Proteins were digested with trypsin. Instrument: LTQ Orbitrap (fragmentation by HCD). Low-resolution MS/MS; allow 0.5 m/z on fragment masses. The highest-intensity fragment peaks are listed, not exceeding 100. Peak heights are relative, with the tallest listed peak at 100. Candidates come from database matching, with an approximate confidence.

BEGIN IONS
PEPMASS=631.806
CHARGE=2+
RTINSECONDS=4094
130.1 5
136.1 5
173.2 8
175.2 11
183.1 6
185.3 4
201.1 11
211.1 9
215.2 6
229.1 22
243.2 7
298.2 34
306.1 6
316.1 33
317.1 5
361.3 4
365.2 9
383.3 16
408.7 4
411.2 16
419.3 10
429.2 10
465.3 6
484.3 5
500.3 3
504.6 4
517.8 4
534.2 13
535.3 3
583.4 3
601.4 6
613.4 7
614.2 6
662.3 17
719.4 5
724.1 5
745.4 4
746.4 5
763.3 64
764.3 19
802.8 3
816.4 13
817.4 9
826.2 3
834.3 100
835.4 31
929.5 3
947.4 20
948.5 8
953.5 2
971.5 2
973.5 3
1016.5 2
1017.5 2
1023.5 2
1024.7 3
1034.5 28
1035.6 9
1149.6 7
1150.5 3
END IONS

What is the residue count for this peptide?
Peptide length = 11 residues.

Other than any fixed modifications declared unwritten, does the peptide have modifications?
Yes, this peptide carries acetylation on the N-terminus.

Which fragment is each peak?
y1+: 175.2
y2+: 306.1
y3+: 419.3
y4+: 534.2
y5+: 662.3
y6+: 763.3
y7+: 834.3
y8+: 947.4
y9+: 1034.5
y9++: 517.8
y10+: 1149.6
b2+: 229.1
b3+: 316.1
b4+: 429.2
b5+: 500.3
b6+: 601.4
y6-H2O+: 745.4
y6-NH3+: 746.4
y9-H2O+: 1016.5
y9-NH3+: 1017.5
b2-H2O+: 211.1
b3-H2O+: 298.2
b4-H2O+: 411.2
b8-H2O+: 826.2
a2+: 201.1
y7-H2O+ or a8+: 816.4
y4+ M+1: 535.3
y6+ M+1: 764.3
y7+ M+1: 835.4
y8+ M+1: 948.5
y9+ M+1: 1035.6
y10+ M+1: 1150.5

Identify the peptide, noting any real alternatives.
* [+42.0106]-ADSLATQDLMR, probability 0.85
* anything else, probability 0.15

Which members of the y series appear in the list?
y1, y2, y3, y4, y5, y6, y7, y8, y9 and y10.